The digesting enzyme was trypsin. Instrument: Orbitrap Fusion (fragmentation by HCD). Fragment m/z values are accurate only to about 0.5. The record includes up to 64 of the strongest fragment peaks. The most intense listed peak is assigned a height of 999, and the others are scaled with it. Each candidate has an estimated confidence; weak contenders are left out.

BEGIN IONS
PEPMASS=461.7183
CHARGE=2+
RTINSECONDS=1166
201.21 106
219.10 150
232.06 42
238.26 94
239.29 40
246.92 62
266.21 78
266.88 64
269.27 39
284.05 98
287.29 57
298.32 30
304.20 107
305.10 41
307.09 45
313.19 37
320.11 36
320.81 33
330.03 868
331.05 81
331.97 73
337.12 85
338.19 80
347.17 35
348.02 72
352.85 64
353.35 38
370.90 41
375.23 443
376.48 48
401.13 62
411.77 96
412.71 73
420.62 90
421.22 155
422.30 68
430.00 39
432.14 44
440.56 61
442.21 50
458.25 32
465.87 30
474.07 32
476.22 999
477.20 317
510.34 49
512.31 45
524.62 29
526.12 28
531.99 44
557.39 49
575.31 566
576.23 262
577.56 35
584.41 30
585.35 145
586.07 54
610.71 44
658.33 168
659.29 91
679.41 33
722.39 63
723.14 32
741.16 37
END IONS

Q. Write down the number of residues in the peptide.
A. 8 amino acid residues.

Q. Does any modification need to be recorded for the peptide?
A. Yep: oxidation on M3.

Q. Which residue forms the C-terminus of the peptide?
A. It is arginine (R).

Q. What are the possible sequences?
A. EAM[+15.9949]VTAER
Reliability: 95%

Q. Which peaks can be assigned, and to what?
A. y2 (304.20) | y3 (375.23) | y4 (476.22) | y5 (575.31) | y6 (722.39) | b2 (201.21) | y4-18 (458.25) | y5-18 (557.39) | b3-18 (330.03) | a3 (320.11) | y4 iso1 (477.20) | y5 iso1 (576.23)